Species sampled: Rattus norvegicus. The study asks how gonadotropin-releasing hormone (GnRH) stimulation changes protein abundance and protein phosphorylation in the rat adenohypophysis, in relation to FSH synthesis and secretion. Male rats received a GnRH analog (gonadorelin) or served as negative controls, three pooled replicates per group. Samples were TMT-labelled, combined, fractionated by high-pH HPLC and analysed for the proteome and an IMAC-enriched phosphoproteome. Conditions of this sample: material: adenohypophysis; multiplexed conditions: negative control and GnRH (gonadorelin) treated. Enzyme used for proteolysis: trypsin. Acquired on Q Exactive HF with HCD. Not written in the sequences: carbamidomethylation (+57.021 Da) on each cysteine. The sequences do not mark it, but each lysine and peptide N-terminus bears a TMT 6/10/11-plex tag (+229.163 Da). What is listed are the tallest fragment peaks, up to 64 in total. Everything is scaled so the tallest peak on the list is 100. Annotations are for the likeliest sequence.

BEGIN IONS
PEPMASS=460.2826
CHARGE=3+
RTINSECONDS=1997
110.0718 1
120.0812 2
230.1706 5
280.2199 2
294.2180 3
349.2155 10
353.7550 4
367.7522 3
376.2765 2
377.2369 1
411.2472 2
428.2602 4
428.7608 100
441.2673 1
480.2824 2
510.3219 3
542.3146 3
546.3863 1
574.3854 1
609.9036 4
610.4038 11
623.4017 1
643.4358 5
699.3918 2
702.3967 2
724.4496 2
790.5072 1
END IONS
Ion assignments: 411.25 (y3) | 510.32 (y4) | 623.40 (y5) | 724.45 (y6) | 441.27 (b2) | 542.31 (b3) | 110.07 (H immonium) | 230.17 (intact tag)
Ranking:
1. PNTLTLVHVR (prob. 90%)
PTMs: only the fixed ones
Formula: C59[13C]4H108N17[15N]O16
Monoisotopic mass: 1377.8295 Da
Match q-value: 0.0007
Source protein: Nuclear pore complex protein Nup155 (Nup155, P37199)
Protein positions: 381-390
Taxon: Rattus norvegicus